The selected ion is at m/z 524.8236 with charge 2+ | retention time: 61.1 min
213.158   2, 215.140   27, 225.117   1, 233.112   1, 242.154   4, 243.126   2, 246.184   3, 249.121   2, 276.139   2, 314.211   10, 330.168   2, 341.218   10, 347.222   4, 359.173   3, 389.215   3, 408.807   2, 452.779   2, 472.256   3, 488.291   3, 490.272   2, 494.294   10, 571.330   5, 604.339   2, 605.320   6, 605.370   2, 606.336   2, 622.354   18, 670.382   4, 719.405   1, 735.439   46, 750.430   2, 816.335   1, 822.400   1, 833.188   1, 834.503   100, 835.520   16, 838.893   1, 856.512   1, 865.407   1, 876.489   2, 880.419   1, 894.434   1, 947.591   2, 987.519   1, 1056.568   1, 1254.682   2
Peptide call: TLVIQFTVK - 99%
Molecular formula: C50H85N11O13 | Theoretical neutral mass: 1047.6328 Da | Error: -0.2 ppm | Backbone bonds with an ion: 6 of 8 | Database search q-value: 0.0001 | Precursor neutral mass: 1047.633 Da | Order not shown by the fragments: F6-T7, V8-K9
Explained peaks: 213.158 is internal LV; 215.140 is b2+; 246.184 is y2+; 249.121 is internal FT; 314.211 is b3+; 341.218 is internal VIQ; 389.215 is internal IQF; 494.294 is y4+; 604.339 is y5-H2O+; 605.320 is y5-NH3+; 622.354 is y5+; 735.439 is y6+; 834.503 is y7+; 947.591 is y8+

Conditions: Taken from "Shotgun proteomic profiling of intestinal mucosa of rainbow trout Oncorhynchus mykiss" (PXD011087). Species of origin: Oncorhynchus mykiss. Experimental condition: material: posterior intestinal mucosa; treatment: mock exposure (sterile tryptic soya broth); time: 3 days post exposure; extract: FASP tryptic digest. Enzyme: trypsin. MS/MS acquired on TripleTOF 5600.